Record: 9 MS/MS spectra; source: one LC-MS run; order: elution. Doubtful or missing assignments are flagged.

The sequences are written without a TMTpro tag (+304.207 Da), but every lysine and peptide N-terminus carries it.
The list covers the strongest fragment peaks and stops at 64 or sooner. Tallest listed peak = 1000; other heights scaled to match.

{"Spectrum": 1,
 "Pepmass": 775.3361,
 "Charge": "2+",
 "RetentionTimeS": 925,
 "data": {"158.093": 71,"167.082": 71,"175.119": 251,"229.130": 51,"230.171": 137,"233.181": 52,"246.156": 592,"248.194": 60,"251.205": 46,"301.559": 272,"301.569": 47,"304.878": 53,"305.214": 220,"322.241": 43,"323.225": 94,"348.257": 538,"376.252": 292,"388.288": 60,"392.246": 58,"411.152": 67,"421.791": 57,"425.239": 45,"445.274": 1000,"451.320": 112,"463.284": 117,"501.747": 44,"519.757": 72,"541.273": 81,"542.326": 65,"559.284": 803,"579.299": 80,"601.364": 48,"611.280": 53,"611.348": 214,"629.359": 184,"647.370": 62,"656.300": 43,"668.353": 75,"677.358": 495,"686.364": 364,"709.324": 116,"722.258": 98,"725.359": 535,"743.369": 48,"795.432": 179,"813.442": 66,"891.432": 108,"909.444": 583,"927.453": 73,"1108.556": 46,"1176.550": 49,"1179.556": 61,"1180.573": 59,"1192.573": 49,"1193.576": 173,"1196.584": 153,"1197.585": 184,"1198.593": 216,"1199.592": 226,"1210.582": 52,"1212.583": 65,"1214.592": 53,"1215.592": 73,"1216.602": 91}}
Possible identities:
#1 AS[+79.9663]PSPS[+79.9663]PSEAR, probability 85%
#2 AS[+79.9663]PSPSPS[+79.9663]EAR, probability 5%
#3 AS[+79.9663]PS[+79.9663]PSPSEAR, probability 5%
Localization is not certain.
Cleavages seen: 4 of 10
Taxon: Mus musculus
Measured neutral mass: 1548.658 Da
Explained peaks (top candidate): 158.093 y1-17, 175.119 y1, 229.130 y2-17, 246.156 y2, 305.214 cleaved tag, 348.257 a1, 376.252 b1, 445.274 b2-98, 541.273 y5-18, 542.326 b3-98, 559.284 y5, 629.359 b4-98, 709.324 b4-18, 725.359 y7-98, 909.444 y9-98

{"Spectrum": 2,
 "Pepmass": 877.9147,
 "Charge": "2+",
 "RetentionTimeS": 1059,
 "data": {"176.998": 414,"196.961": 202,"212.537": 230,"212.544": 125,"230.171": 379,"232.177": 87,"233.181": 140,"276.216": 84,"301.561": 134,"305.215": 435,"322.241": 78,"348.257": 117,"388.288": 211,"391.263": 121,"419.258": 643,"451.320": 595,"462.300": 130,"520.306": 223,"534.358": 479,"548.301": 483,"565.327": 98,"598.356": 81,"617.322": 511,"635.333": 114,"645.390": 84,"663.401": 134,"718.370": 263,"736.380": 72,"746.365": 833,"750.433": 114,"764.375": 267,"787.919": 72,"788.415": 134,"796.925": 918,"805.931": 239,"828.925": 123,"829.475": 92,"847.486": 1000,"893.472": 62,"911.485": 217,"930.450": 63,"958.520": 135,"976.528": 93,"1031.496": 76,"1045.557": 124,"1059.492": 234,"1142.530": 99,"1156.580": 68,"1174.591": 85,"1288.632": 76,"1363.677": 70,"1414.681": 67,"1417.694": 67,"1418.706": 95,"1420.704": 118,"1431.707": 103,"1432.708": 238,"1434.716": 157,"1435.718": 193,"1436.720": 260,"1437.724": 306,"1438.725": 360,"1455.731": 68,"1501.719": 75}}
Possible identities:
#1 NESEPS[+79.9663]EM[+15.9949]K, probability 80%
#2 NES[+79.9663]EPSEM[+15.9949]K, probability 20%
Localization is not certain.
Taxon: Mus musculus
Measured neutral mass: 1753.815 Da
Explained peaks (top candidate): 305.215 cleaved tag, 391.263 a1, 419.258 b1, 451.320 y1, 520.306 a2, 534.358 y2-64, 548.301 b2, 598.356 y2, 617.322 b3-18, 635.333 b3, 663.401 y3-64, 736.380 a4, 746.365 b4-18, 764.375 b4, 828.925 precursor-98(2+), 893.472 y5-98, 930.450 b6-98, 1059.492 b7-98

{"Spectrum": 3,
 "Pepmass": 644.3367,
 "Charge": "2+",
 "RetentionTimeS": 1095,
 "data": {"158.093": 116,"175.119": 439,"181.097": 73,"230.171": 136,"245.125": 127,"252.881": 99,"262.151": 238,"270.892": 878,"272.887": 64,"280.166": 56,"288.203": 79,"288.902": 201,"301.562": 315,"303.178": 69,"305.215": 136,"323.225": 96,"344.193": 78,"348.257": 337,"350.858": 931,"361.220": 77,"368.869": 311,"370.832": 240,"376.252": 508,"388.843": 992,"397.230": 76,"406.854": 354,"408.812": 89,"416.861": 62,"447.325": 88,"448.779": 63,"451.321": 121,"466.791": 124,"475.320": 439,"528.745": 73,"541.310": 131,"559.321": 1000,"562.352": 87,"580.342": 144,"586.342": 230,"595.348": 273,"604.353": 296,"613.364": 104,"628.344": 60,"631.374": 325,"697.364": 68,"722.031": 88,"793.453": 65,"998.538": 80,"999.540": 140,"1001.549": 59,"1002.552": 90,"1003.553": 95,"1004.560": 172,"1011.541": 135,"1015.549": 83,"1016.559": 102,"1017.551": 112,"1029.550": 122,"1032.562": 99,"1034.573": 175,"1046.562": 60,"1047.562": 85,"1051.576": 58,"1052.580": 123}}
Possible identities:
#1 AVSS[+79.9663]PTVSR, probability 99%
Cleavages seen: 7 of 8
Taxon: Mus musculus
Measured neutral mass: 1286.659 Da
Explained peaks: 158.093 y1-17, 175.119 y1, 245.125 y2-17, 262.151 y2, 280.166 y5(2+), 305.215 cleaved tag, 344.193 y3-17, 348.257 a1, 361.220 y3, 376.252 b1, 447.325 a2, 475.320 b2, 541.310 y5-18, 559.321 y5, 562.352 b3, 595.348 precursor-98(2+), 628.344 y6-98, 631.374 b4-98

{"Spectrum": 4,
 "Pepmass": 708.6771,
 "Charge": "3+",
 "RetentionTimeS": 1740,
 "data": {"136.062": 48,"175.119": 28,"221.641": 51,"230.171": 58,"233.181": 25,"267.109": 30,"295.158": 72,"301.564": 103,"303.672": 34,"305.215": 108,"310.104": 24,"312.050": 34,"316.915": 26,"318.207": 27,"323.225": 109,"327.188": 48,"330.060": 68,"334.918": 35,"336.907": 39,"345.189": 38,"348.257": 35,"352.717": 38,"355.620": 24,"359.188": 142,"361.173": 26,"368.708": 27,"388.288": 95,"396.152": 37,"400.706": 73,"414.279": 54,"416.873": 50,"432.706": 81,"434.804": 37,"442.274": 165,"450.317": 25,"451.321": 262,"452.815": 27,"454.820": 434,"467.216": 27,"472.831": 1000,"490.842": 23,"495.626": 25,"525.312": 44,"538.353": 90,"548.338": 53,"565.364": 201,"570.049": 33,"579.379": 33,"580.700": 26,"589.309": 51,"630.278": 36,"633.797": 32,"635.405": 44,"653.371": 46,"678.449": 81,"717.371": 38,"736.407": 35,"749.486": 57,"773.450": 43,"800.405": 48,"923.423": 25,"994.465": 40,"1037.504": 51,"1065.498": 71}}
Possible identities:
#1 HM[+15.9949]QM[+15.9949]S[+79.9663]SQEALNK, probability 90%
#2 HM[+15.9949]QM[+15.9949]SS[+79.9663]QEALNK, probability 10%
Localization is not certain.
Cleavages seen: 8 of 11
Taxon: Mus musculus
Measured neutral mass: 2123.009 Da
Explained peaks (top candidate): 221.641 b1(2+), 295.158 b2(2+), 305.215 cleaved tag, 359.188 b3(2+), 414.279 a1, 432.706 b4(2+), 442.274 b1, 451.321 y1, 467.216 b5-98(2+), 525.312 b2-64, 548.338 y2-17, 565.364 y2, 589.309 b2, 653.371 b3-64, 678.449 y3, 717.371 b3, 749.486 y4, 800.405 b4-64

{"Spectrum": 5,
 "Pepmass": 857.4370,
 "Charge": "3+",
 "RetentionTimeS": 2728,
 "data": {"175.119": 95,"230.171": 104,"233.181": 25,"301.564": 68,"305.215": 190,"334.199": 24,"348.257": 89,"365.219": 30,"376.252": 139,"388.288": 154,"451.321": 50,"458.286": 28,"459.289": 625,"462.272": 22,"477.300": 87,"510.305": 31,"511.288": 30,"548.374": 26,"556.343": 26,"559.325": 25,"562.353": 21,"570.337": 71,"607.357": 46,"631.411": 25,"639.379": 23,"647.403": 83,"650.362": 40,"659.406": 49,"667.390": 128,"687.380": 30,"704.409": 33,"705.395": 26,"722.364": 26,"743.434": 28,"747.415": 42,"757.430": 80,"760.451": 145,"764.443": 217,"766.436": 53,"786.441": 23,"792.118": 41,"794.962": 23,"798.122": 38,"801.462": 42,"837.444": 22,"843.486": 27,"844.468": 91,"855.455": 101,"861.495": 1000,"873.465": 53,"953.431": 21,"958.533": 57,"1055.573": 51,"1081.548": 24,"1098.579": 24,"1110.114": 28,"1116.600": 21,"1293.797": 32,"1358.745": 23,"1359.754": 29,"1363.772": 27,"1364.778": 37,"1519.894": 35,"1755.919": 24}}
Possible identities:
#1 AT[+79.9663]PTES[+79.9663]PEKPPPPAVQR, probability 85%
#2 ATPT[+79.9663]ES[+79.9663]PEKPPPPAVQR, probability 15%
Localization is not certain.
Cleavages seen: 8 of 16
Taxon: Mus musculus
Measured neutral mass: 2569.289 Da
Explained peaks (top candidate): 175.119 y1, 305.215 cleaved tag, 334.199 y6(2+), 348.257 a1, 365.219 int. PPAV, 376.252 b1, 459.289 b2-98, 462.272 int. PPPAV, 556.343 b3-98, 559.325 int. PPPPAV, 562.353 int. EK, 570.337 y5, 647.403 y9(2+), 650.362 y6-17, 659.406 int. PEK, 667.390 y6, 747.415 y7-17, 760.451 y11(2+), 764.443 y7, 794.962 y12-98(2+), 844.468 y8-17, 861.495 y8, 953.431 b6-98, 958.533 y15-98(2+), 1293.797 y9, 1519.894 y11

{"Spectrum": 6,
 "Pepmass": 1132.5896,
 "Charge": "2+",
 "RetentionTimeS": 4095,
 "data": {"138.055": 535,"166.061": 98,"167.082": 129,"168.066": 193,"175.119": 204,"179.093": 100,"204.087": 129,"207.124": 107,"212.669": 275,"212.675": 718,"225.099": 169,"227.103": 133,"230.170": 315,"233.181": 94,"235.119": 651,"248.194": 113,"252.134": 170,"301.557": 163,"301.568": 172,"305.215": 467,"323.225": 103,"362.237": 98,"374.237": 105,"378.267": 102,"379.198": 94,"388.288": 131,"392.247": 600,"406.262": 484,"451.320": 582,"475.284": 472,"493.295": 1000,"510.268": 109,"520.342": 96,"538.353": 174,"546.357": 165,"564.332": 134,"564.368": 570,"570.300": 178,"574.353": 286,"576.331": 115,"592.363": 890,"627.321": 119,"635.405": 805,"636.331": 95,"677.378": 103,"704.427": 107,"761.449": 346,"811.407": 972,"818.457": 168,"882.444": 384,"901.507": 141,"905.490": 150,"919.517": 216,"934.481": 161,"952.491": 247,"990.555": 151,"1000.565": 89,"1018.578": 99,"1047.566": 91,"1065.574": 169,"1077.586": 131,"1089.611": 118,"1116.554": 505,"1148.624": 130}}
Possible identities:
#1 TSVPESIASAGTGS[+79.9663]PSK, probability 98%
Cleavages seen: 10 of 16
Taxon: Mus musculus
Measured neutral mass: 2263.165 Da
Explained peaks: 227.103 int. PE, 305.215 cleaved tag, 378.267 a1, 406.262 b1, 451.320 y1, 475.284 b2-18, 493.295 b2, 520.342 y2-18, 538.353 y2, 564.368 a3, 574.353 b3-18, 592.363 b3, 635.405 y3, 704.427 y4-98, 761.449 y5-98, 818.457 b5, 905.490 b6, 919.517 y7-98, 990.555 y8-98, 1000.565 b7-18, 1018.578 b7, 1077.586 y9-98, 1089.611 b8, 1148.624 y10-98

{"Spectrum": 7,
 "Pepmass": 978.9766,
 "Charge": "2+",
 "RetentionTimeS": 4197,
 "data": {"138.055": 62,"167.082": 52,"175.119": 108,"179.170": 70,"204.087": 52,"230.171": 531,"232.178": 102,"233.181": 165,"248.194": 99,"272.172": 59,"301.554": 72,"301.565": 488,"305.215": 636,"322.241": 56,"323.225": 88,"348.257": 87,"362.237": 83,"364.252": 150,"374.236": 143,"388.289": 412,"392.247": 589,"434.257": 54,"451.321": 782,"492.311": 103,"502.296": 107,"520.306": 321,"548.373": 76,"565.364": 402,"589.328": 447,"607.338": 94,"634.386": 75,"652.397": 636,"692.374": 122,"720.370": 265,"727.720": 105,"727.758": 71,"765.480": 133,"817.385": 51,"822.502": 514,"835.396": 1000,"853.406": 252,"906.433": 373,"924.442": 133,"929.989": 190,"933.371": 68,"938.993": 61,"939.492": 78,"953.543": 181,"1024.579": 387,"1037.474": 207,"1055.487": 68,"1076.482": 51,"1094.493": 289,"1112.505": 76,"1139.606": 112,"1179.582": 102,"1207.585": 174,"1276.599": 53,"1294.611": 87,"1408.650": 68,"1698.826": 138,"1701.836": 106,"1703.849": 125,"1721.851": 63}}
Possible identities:
#1 SQS[+79.9663]MDAMGLSNK, probability 99%
Cleavages seen: 10 of 11
Taxon: Mus musculus
Measured neutral mass: 1955.939 Da
Explained peaks: 305.215 cleaved tag, 364.252 a1, 392.247 b1, 451.321 y1, 492.311 a2, 502.296 b2-18, 520.306 b2, 565.364 y2, 589.328 b3-98, 634.386 y3-18, 652.397 y3, 720.370 b4-98, 765.480 y4, 822.502 y5, 835.396 b5-98, 906.433 b6-98, 929.989 precursor-98(2+), 933.371 b5, 953.543 y6, 1024.579 y7, 1037.474 b7-98, 1094.493 b8-98, 1139.606 y8, 1207.585 b9-98, 1294.611 b10-98, 1408.650 b11-98

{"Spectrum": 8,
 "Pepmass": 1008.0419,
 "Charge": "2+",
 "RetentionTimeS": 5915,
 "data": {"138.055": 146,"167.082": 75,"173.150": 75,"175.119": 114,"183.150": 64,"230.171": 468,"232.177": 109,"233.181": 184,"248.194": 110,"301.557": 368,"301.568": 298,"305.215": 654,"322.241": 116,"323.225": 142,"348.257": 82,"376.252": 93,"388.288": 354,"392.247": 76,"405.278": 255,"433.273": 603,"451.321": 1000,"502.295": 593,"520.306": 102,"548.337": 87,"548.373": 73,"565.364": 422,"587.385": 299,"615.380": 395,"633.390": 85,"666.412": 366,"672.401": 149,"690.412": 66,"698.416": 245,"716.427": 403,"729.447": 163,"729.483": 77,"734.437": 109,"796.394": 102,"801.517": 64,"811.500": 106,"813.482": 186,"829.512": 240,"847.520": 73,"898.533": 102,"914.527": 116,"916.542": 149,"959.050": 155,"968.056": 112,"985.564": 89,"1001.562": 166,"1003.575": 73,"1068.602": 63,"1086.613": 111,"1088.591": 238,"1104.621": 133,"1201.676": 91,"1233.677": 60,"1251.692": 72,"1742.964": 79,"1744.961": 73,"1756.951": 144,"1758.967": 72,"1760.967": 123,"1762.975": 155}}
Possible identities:
#1 QS[+79.9663]LTLSSTFTNK, probability 85%
#2 QSLT[+79.9663]LSSTFTNK, probability 10%
Localization is not certain.
Cleavages seen: 9 of 11
Taxon: Mus musculus
Measured neutral mass: 2014.069 Da
Explained peaks (top candidate): 305.215 cleaved tag, 405.278 a1, 433.273 b1, 451.321 y1, 502.295 b2-98, 548.337 y2-17, 565.364 y2, 615.380 b3-98, 666.412 y3, 716.427 b4-98, 796.394 b4-18, 813.482 y4, 829.512 b5-98, 914.527 y5, 916.542 b6-98, 959.050 precursor-98(2+), 1001.562 y6, 1003.575 b7-98, 1088.591 y7, 1104.621 b8-98, 1201.676 y8, 1251.692 b9-98

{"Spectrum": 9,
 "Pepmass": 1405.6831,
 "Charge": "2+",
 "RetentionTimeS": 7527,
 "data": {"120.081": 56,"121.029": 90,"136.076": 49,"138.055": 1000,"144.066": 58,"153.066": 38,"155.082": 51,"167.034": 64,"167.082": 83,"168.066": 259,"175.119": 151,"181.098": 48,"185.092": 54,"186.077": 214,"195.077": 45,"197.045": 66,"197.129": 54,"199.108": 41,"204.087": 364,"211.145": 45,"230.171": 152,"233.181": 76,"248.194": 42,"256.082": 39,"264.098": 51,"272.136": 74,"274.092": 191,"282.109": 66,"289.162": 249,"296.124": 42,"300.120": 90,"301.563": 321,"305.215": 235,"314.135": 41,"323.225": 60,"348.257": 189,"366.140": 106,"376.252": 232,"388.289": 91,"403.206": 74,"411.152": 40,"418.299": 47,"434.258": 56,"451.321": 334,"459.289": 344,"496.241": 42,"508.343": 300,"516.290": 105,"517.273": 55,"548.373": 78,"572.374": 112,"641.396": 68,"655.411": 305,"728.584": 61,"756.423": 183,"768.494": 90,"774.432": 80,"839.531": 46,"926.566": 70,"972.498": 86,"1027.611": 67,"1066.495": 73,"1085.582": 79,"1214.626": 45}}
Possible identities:
#1 AT[+79.9663]LSDS[+79.9663]EIETNSATSAIFGK, probability 30%
#2 AT[+79.9663]LSDSEIETNS[+79.9663]ATSAIFGK, probability 30%
#3 AT[+79.9663]LSDSEIET[+79.9663]NSATSAIFGK, probability 25%
Localization is not certain.
Taxon: Mus musculus
Measured neutral mass: 2809.352 Da
Explained peaks (top candidate): 120.081 imm F, 305.215 cleaved tag, 348.257 a1, 376.252 b1, 451.321 y1, 459.289 b2-98, 508.343 y2, 572.374 b3-98, 655.411 y3, 768.494 y4, 774.432 b5-98, 839.531 y5, 926.566 y6, 1027.611 y7

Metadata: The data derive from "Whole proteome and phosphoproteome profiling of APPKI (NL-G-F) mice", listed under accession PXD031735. Origin (species): Mus musculus. Brains lysed, digested, labeled with 16 TMT tags and pooled; basic pH RP fractionation, 95% phosphopeptide enrichment and 5% whole proteome; nano-LC 2.5 h (proteome) or 4 h (phospho) gradient on Q Exactive HF. Recorded for this sample: material: brain. Digestion enzyme: trypsin. The peptide ions were fragmented by HCD; the mass spectrometer was Q Exactive HF.